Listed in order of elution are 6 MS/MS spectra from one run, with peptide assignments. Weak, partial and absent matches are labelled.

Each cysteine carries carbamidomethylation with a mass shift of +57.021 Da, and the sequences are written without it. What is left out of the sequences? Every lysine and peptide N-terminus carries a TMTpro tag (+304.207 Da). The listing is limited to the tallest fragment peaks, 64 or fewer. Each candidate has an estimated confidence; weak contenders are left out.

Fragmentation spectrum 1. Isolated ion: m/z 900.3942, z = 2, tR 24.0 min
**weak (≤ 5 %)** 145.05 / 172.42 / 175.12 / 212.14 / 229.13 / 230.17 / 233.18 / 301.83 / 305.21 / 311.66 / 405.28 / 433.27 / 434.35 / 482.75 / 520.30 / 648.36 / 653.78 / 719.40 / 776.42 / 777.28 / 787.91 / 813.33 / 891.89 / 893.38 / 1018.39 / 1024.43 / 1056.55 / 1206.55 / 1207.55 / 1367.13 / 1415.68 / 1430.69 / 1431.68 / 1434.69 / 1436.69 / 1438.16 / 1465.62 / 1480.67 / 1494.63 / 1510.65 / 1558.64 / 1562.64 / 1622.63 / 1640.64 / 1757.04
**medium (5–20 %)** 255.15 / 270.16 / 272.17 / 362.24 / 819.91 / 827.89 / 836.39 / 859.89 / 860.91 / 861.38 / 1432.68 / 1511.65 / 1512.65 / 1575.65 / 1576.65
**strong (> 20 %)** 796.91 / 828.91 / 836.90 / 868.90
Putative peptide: GASQAGM[Oxidation]TGY[Phospho]GM[Oxidation]PR
Probability correct: 75%
Close rivals: GASQAGM[Oxidation]T[Phospho]GYGM[Oxidation]PR (15%)
The doubt is over which residue is modified.
Measured neutral mass: 1798.774 Da
Identified fragments, taking the likeliest candidate: y1 at 175.12; y2 at 272.17; b1 at 362.24; b2 at 433.27; b3 at 520.30; b4 at 648.36; b5 at 719.40; b6 at 776.42; y2-NH3 at 255.15; y7-CH4SO at 813.33; a2 at 405.28; whole tag at 305.21

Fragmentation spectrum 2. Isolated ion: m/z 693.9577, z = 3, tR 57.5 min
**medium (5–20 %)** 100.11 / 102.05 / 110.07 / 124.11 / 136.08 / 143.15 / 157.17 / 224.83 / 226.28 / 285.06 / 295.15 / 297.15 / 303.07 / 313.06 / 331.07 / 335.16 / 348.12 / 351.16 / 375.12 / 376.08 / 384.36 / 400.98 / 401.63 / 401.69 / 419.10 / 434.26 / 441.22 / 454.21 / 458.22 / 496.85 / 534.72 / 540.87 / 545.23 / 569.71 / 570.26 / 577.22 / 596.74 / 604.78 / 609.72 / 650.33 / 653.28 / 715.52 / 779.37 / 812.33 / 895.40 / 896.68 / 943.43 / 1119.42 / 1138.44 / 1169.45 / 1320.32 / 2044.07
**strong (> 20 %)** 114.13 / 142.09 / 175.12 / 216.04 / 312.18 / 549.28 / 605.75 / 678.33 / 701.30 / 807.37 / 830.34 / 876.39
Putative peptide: EDEESY[Phospho]IEMEEHR
Probability correct: 95%
Intensity explained: 57% | Source protein: GRB2-associated-binding protein 3 (GAB3, Q8WWW8) | Residues: 501-513 | Measured neutral mass: 2078.851 Da | Order not fixed by the main ion series: S5-Y6
Identified fragments: y1 at 175.12; y2 at 312.18; y3 at 441.22; y4 at 570.26; y5 at 701.30; y5²⁺ at 351.16; y6 at 830.34; y7 at 943.43; b1 at 434.26; b2 at 549.28; b3 at 678.33; b4 at 807.37; y2-NH3 at 295.15; y6-H2O at 812.33; b5-H2O at 876.39; b6-H2O at 1119.42; a3 at 650.33; a4 at 779.37; internal SY[Phospho]-CO at 303.07; internal SY[Phospho]-H2O at 313.06; internal SY[Phospho] at 331.07; imm E at 102.05; imm H at 110.07; imm Y at 136.08; imm Y(ph) at 216.04

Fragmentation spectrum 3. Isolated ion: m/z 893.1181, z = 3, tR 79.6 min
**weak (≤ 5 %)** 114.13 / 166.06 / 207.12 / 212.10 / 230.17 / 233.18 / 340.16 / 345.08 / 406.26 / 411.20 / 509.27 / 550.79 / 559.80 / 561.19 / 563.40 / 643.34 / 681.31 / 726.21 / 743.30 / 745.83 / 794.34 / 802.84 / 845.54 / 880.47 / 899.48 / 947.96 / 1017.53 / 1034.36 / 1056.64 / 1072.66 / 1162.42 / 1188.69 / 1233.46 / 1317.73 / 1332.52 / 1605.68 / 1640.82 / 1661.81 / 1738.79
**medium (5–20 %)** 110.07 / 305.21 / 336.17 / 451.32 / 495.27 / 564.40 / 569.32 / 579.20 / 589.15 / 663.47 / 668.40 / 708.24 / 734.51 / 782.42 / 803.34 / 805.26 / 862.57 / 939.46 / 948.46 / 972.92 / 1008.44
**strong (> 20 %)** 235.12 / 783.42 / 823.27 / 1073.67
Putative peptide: CEECGRAFSQSSTLTAHK
Probability correct: 30%
Close rivals: TGSYIYEEFM[Oxidation]PTDGTDVK (20%); anything else (50%)
The fragments do not clearly separate these candidates.
Measured neutral mass: 2676.332 Da
Identified fragments, taking the likeliest candidate: y1 at 451.32; y12-H2O²⁺ at 782.42; imm H at 110.07; whole tag at 305.21

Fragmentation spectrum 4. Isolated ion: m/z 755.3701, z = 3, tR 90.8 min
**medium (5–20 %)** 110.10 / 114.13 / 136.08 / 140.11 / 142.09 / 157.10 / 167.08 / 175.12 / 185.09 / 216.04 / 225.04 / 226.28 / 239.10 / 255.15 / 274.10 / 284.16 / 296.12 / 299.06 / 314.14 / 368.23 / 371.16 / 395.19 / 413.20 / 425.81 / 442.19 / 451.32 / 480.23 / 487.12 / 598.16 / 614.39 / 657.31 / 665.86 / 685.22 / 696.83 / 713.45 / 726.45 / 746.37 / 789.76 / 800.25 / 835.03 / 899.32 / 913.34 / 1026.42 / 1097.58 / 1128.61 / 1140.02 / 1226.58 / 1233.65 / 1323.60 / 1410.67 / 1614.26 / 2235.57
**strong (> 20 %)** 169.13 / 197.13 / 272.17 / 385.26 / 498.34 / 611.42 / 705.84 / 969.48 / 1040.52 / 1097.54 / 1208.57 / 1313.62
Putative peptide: DSTMNVSQNLY[Phospho]ELLPR
Probability correct: 80%
Close rivals: anything else (20%)
Measured neutral mass: 2263.088 Da
Identified fragments: y1 at 175.12; y2 at 272.17; y3 at 385.26; y4 at 498.34; y8 at 1097.54; y2-NH3 at 255.15; y3-NH3 at 368.23; y9-NH3 at 1208.57; imm Y at 136.08; imm Y(ph) at 216.04

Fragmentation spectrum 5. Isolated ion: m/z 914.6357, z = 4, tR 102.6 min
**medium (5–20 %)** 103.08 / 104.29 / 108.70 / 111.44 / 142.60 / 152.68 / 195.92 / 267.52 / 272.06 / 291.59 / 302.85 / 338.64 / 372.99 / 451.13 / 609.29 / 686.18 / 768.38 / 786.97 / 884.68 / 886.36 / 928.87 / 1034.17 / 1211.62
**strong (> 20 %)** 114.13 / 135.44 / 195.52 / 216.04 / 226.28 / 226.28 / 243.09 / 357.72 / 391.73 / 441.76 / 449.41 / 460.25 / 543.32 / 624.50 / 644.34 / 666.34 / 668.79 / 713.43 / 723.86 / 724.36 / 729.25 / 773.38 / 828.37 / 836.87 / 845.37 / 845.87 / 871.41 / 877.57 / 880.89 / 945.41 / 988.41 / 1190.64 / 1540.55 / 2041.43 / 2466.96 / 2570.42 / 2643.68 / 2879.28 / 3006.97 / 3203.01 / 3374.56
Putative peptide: THAVSVSETDDY[Phospho]AEIIDEEDTY[Phospho]TM[Oxidation]PSTR
Probability correct: 90%
Intensity explained: 35% | Source protein: Focal adhesion kinase 1 (PTK2, Q05397) | Residues: 386-413 | Measured neutral mass: 3654.514 Da | Order not fixed by the main ion series: T1-H2, A3-V4, S5-D10, D17-M24, P25-R28
Identified fragments: y4 at 460.25; y12 at 1540.55; b2 at 543.32; b4 at 713.43; b10²⁺ at 666.34; b11²⁺ at 723.86; b12²⁺ at 845.37; b13²⁺ at 880.89; b14²⁺ at 945.41; y6-CH4SO at 644.34; y8-CH4SO at 988.41; b5-H2O²⁺ at 391.73; imm Y(ph) at 216.04; b11²⁺ 13C at 724.36; b12²⁺ 13C at 845.87

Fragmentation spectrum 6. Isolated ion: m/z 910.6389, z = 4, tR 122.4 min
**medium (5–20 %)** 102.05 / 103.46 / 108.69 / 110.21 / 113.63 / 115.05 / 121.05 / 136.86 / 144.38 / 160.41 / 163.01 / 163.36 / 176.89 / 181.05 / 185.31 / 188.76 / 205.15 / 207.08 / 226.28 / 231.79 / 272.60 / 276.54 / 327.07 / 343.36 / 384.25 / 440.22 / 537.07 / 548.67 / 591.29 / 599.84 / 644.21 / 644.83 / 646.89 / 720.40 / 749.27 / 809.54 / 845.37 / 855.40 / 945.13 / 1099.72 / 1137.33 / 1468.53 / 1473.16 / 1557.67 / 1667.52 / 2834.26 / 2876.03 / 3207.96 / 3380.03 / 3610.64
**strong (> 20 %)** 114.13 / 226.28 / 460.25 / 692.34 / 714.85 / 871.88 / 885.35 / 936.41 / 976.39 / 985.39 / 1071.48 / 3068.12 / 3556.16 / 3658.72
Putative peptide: T[Phospho]HAVSVSETDDY[Phospho]AEIIDEEDTYTMPSTR
Probability correct: 35%
Close rivals: THAVS[Phospho]VSETDDY[Phospho]AEIIDEEDTYTMPSTR (30%); THAVSVS[Phospho]ETDDY[Phospho]AEIIDEEDTYTMPSTR (10%); THAVSVSET[Phospho]DDY[Phospho]AEIIDEEDTYTMPSTR (5%); anything else (20%)
The doubt is over which residue is modified.
Source protein: Focal adhesion kinase 1 (PTK2, Q05397) | Residues: 386-413 | Measured neutral mass: 3638.526 Da
Identified fragments, taking the likeliest candidate: y4 at 460.25; y5 at 591.29; y6 at 692.34; y7 at 855.40; y9 at 1071.48; y13 at 1557.67; b12²⁺ at 885.35; b14²⁺ at 985.39; b11-H3PO4²⁺ at 714.85; b13-H3PO4²⁺ at 871.88; b14-H3PO4²⁺ at 936.41; b14-H2O²⁺ at 976.39; imm E at 102.05

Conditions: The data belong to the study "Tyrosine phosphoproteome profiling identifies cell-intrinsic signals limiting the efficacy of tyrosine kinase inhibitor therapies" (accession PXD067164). The origin of the sample is Homo sapiens. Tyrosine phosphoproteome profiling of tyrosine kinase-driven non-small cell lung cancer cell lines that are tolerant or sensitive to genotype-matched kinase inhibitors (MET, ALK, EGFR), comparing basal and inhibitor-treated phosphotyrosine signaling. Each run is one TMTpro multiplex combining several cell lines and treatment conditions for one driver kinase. Conditions of this sample: material: cultured cancer cells; medium: RPMI-1640 with 10% FBS; extract: phosphotyrosine peptide immunoprecipitation then Fe-NTA enrichment. Digestion was done with trypsin. Setup: Orbitrap Exploris 480, HCD.